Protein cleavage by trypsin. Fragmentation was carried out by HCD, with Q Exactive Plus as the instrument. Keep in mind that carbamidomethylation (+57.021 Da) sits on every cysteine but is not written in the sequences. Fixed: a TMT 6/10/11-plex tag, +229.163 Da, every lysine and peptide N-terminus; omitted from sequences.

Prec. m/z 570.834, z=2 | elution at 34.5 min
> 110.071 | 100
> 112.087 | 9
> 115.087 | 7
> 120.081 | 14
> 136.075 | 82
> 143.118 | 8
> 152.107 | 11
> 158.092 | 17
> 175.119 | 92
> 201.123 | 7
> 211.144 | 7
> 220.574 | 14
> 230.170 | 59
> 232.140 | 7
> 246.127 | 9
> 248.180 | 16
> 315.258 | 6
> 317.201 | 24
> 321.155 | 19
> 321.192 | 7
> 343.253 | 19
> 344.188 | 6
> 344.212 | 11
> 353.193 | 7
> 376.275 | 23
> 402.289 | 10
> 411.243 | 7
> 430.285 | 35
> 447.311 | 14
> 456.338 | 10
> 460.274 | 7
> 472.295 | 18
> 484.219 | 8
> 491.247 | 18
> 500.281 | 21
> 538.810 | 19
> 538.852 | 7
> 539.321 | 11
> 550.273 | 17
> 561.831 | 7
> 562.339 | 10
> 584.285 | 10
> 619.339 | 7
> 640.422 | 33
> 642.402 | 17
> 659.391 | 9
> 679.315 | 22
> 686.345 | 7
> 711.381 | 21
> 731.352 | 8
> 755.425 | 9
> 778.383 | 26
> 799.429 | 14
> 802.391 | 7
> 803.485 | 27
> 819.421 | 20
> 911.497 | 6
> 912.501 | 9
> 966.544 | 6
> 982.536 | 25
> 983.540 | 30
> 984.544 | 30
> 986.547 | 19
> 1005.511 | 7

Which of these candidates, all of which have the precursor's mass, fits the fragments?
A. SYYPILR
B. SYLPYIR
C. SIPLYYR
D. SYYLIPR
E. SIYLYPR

Option C, SIPLYYR. b and y ions that find a matching peak: 3 for A, 3 for B, 7 for C, 3 for D and 5 for E.

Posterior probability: 95%
Peaks accounted for: 112.087 = R-NH3 immonium | 136.075 = Y immonium | 158.092 = y1-NH3 | 175.119 = y1 | 230.170 = tag ion | 317.201 = b1 | 321.155 = y2-NH3 | 402.289 = a2 | 430.285 = b2 | 484.219 = y3-NH3 | 561.831 = p-H2O²⁺ | 640.422 = b4 | 711.381 = y5 | 803.485 = b5 | 966.544 = b6
Apparently also in the isolation window: NM(ox)LTGGIVENNFR [z=3] - 491.247 = b2 | 550.273 = y4 | 679.315 = y5 | 778.383 = y6 | 819.421 = b6 | 1005.511 = y9